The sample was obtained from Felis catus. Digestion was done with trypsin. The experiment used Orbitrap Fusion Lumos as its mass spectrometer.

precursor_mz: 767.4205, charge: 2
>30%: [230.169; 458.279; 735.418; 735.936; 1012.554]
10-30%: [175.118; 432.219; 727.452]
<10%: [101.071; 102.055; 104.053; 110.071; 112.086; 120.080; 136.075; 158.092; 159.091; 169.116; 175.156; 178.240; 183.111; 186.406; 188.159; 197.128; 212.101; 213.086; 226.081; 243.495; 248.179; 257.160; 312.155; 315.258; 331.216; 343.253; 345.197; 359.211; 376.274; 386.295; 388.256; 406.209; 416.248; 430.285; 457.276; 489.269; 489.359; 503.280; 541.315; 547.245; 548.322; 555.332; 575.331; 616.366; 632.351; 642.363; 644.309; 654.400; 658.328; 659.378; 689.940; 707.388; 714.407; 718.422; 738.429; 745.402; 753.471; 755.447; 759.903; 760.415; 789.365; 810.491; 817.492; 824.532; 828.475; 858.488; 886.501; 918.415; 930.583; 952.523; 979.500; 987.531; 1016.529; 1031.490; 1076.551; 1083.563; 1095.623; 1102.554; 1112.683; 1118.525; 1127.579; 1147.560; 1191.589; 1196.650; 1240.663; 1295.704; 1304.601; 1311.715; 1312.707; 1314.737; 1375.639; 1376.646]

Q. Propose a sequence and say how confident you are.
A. (tmt)-IDPSIM(ox)GGMIVR (99%)

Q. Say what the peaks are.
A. {"y1": 175.118, "y5": 575.331, "y6": 632.351, "y9": 979.500, "y10": 1076.551, "y11": 1191.589, "b1": 343.253, "b2": 458.279, "b3": 555.332, "b4": 642.363, "b5": 755.447, "b8": 1016.529, "b9": 1147.560, "y1-17": 158.092, "y2-17": 257.160, "y8-64": 828.475, "y10-64": 1012.554, "y11-64": 1127.579, "b8-64": 952.523, "b9-64": 1083.563, "b10-64": 1196.650, "a1": 315.258, "a2": 430.285, "a5": 727.452, "p-64(2+)": 735.418, "imm M": 104.053, "imm R-17": 112.086, "whole tag": 230.169}